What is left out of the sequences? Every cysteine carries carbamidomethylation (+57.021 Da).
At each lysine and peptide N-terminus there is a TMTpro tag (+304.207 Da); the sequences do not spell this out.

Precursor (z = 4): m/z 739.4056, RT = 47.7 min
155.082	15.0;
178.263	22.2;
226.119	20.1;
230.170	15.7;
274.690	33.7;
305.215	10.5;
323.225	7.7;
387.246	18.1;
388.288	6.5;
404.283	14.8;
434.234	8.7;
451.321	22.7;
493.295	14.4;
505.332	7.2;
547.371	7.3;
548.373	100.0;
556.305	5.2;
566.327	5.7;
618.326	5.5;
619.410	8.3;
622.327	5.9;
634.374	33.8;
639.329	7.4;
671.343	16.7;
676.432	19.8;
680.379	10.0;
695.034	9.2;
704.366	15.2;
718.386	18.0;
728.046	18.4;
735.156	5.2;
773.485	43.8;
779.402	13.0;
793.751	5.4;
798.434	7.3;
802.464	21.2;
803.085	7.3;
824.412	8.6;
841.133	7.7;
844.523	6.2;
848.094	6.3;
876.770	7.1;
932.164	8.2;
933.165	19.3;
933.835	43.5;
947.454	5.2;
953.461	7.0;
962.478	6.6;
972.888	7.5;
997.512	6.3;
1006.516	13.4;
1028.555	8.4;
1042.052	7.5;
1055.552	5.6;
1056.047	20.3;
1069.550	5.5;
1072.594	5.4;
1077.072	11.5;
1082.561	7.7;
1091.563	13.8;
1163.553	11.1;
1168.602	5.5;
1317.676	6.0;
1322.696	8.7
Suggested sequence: VTEPAPPEKAESEVAPGAPK with a calcium ion in place of two protons (+37.947 Da) (unlocalised), fairly high
Protein match: Myosin-binding protein C, cardiac-type (Mybpc3, Q3UIK0)
Residues: 102-121
Protein's organism: Mus musculus
Observed mass: 2953.593 Da
Identified fragments: int(PG) (155.08); int(APG) (226.12); y2 2+ (274.69); tag ion (305.22); y5 2+ (387.25); b1 (404.28); y1 (451.32); b2 (505.33); y2 (548.37); y3 (619.41); b3 (634.37); y4 (676.43); y11 2+ (680.38); y15 3+ (718.39); p-NH3 4+ (735.16); y5 (773.49); b9 2+ (798.43); b5 (802.46); y6 (844.52); b13-H2O 2+ (997.51); b13 2+ (1006.52); y14 2+ (1028.56); b14 2+ (1056.05); y15 2+ (1077.07); b15-H2O 2+ (1082.56); b15 2+ (1091.56); b8 (1163.55); b17 2+ (1168.60)

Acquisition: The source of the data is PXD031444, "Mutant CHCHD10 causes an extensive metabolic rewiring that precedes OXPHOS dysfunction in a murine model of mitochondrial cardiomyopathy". The sample was obtained from Mus musculus. Experimental condition: material: heart. The proteins had been digested by trypsin. Fragmentation: HCD; instrument: Orbitrap Fusion Lumos.